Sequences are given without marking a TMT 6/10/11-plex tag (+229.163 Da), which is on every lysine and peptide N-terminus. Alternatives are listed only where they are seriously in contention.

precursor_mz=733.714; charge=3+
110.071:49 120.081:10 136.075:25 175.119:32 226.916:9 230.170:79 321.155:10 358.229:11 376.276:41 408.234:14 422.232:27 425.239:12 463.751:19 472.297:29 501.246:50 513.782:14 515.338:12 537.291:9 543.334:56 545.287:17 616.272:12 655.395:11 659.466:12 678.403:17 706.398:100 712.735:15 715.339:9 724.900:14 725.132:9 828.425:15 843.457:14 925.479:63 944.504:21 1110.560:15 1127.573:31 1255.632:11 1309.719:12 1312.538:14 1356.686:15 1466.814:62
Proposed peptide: LEAYHTQTTPLVDYYR (prob. 99%)
Mods: only the fixed ones
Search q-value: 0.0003
Measured neutral mass: 2198.120 Da
Stretches of unproven order: L1-E2
Ion assignments:
706.398,b4
230.170,cleaved tag
925.479,y7
543.334,b3
501.246,y3
110.071,immonium H
175.119,y1
1127.573,y9
472.297,b2
422.232,b5++
136.075,immonium Y
944.504,b6
463.751,b6-H2O++
678.403,a4
828.425,y6
1356.686,y11
843.457,b5
616.272,y4
425.239,int(PLVD)
515.338,a3
1255.632,y10
321.155,y2-NH3
715.339,y5

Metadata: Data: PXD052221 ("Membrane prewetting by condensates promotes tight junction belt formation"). Sample organism: Canis lupus familiaris. Sample conditions: strain: MDCK-II. The enzyme used for digestion was trypsin. What were the spectra measured on? Orbitrap Fusion Lumos.